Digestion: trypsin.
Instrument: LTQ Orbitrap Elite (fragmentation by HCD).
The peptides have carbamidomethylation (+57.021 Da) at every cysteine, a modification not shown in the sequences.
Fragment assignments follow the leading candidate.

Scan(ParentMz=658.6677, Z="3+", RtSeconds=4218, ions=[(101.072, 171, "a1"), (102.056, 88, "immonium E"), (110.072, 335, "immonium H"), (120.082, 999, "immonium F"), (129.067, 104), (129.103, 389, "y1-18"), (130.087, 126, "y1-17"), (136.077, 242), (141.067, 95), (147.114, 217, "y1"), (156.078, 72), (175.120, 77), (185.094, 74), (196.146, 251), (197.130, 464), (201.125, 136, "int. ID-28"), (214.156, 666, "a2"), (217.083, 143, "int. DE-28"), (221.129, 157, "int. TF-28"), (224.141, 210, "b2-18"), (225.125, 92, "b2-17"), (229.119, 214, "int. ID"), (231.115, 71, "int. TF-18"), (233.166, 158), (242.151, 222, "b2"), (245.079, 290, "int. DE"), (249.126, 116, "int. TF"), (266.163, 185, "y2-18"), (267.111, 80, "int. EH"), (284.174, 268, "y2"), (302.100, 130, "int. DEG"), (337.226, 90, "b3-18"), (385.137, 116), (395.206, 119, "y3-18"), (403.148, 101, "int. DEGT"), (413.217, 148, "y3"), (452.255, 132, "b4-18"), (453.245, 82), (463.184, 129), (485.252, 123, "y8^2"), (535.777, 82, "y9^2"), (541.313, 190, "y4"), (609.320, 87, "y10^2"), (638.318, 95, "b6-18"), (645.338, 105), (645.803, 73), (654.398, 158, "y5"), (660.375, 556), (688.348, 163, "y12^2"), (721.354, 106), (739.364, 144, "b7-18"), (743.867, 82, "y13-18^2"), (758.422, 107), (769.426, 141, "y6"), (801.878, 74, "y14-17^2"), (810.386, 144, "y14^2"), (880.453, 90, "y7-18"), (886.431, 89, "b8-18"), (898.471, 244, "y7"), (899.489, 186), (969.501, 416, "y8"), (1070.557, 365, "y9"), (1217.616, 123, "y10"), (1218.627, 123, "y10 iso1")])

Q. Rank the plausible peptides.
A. {"QLIDEGTFTAEDIKEHK": "firm"}

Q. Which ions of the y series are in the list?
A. y1, y2, y3, y4, y5, y6, y7, y8, y9, y10, y12 and y14.

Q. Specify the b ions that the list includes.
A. b2.

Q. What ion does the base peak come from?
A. m/z 120.082: immonium F, the immonium ion of phenylalanine.

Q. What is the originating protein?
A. 2-oxoglutarate dehydrogenase, mitochondrial (KGD1, A0A1D8PJ26), residues 525 to 541.